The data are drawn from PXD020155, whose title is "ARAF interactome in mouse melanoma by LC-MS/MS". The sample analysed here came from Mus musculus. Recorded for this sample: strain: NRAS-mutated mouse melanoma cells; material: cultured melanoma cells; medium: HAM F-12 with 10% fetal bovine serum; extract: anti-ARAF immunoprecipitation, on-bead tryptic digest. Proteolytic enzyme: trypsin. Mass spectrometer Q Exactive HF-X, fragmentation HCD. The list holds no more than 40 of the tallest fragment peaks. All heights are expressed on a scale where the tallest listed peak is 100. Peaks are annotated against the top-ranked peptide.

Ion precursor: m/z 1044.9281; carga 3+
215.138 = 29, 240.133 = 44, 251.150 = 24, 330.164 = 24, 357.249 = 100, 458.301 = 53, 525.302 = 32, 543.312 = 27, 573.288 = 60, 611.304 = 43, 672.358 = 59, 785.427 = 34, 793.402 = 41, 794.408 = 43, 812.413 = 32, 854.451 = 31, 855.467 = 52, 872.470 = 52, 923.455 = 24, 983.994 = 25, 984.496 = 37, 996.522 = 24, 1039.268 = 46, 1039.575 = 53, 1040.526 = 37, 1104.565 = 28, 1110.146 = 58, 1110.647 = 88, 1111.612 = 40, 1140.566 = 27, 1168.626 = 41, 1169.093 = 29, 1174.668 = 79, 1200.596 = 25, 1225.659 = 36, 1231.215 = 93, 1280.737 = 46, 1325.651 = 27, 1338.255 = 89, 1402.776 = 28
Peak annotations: y(3) = 357.249 | y(22)²⁺ = 1231.215 | b(24)²⁺ = 1338.255 | y(20)²⁺ isotope = 1110.647 | y(21)²⁺ = 1174.668 | b(5) = 573.288 | b(6) = 672.358 | y(20)²⁺ = 1110.146 | y(4) = 458.301 | b(16)²⁺ = 855.467 | precursor-NH3³⁺ = 1039.268 | y(23)²⁺ = 1280.737 | b(21)²⁺ = 1168.626 | b(18)²⁺ isotope = 984.496 | b(7) = 785.427 | internal-IT = 215.138 | b(20)²⁺ = 1104.565 | b(18)²⁺ = 983.994 | b(3) = 330.164
Ranking:
* SLEKDVLEGGNLRNALQELQQIIITPIK (confidence 0.90)
Modified residues: none | Calculated monoisotopic mass: 3131.7554 Da | Explained intensity: 59% | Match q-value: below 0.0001 | From protein: Sterile alpha motif domain containing 4B (Samd4b, G5E8A7) | Location: 365-392 | Species: Mus musculus | Observed mass: 3131.762 Da | Order not fixed by the main ion series: S1-E3, K4-D5, G9-L16, Q17-E18, L19-Q20, P26-K28